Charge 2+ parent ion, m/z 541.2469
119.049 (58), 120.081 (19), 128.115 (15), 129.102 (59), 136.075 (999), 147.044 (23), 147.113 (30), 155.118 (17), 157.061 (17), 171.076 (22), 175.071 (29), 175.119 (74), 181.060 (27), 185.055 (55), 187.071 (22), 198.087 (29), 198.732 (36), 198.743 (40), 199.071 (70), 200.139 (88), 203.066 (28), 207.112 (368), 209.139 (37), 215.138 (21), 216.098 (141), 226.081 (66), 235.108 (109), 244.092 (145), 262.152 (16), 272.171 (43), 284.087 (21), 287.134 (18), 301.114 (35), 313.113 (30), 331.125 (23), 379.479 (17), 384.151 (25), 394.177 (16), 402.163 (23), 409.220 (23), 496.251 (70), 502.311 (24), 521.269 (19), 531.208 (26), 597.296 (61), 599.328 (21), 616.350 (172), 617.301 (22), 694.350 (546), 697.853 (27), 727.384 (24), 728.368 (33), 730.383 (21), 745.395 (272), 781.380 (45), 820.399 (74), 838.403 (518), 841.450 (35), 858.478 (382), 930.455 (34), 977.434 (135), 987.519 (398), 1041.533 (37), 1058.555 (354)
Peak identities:
y1 +R: 175.119
y2 +S: 262.152
y3 +F: 409.220
y4 +S: 496.251
y5 +T: 597.296
y6 +P: 694.350
y7 +S: 781.380
y8 +G: 838.403
b2 +NE: 244.092
b3 +G: 301.114
y8-H2O: 820.399
b2-H2O: 226.081
b3-NH3: 284.087
a2: 216.098
Imm-F: 120.081
Peptide: NEGSPTSFSR [confident]
Modified residues: none
Elemental formula: C44H68N14O18
Theoretical neutral mass: 1080.4836 Da
Error: -4.0 ppm
Share of listed intensity explained: 29%
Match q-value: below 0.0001
Protein: LTD domain-containing protein (A0A5K4FFR4)
Residues: 16-25
Protein's organism: Schistosoma mansoni
Observed mass: 1080.479 Da
Stretches of unproven order: N1-E2

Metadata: The biological source of the sample is Schistosoma mansoni. Conditions of this sample: material: esophageal fragment of adult worm; time: adult, 45 days after mouse infection. Protease for the digest: trypsin. The measurements were made on Q Exactive HF.